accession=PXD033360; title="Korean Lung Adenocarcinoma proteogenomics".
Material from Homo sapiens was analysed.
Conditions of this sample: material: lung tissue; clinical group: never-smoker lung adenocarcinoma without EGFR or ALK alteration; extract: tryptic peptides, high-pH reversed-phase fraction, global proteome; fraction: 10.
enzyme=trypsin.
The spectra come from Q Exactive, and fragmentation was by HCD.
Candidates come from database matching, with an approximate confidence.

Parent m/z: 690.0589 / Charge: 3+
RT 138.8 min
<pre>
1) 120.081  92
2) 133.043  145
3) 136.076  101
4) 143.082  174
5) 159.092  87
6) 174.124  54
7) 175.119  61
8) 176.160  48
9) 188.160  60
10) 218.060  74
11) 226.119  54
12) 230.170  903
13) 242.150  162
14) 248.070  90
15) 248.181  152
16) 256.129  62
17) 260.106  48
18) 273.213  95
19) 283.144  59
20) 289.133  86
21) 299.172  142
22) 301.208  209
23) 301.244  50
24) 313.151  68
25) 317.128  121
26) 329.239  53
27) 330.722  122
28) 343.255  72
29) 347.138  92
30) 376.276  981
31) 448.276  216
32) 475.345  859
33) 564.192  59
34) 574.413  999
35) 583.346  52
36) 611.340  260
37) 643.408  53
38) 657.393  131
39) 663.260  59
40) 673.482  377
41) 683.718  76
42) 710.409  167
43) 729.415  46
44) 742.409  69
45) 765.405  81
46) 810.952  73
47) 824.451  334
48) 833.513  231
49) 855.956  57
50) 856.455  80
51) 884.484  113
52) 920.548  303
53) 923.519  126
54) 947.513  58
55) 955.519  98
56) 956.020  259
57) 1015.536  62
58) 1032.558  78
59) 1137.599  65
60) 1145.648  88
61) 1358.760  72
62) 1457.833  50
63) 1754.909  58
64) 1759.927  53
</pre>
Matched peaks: 376.276 is y1, 230.170 is cleaved tag, 824.451 is b5, 611.340 is b3, 448.276 is b2, 301.208 is b1, 710.409 is b4, 923.519 is b6, 330.722 is y3²⁺, 884.484 is y12²⁺, 136.076 is Y immonium, 273.213 is a1, 120.081 is F immonium, 1145.648 is y7, 1032.558 is y6, 810.952 is y11²⁺, 1358.760 is y9, 1015.536 is y6-NH3, 643.408 is y3-NH3, 583.346 is a3, 1457.833 is y10, 729.415 is y10²⁺
Peptide matches:
1) (+229.16)-AFYVNVLNEEQRK(+229.16), 0.99
Formula: C88[13C]8H152N22[15N]2O26; Monoisotopic mass: 2067.1519 Da; Precursor error: +1.4 ppm; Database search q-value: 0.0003; Species: Homo sapiens; Neutral mass: 2067.155 Da; Order not shown by the fragments: N8-E10, Q11-R12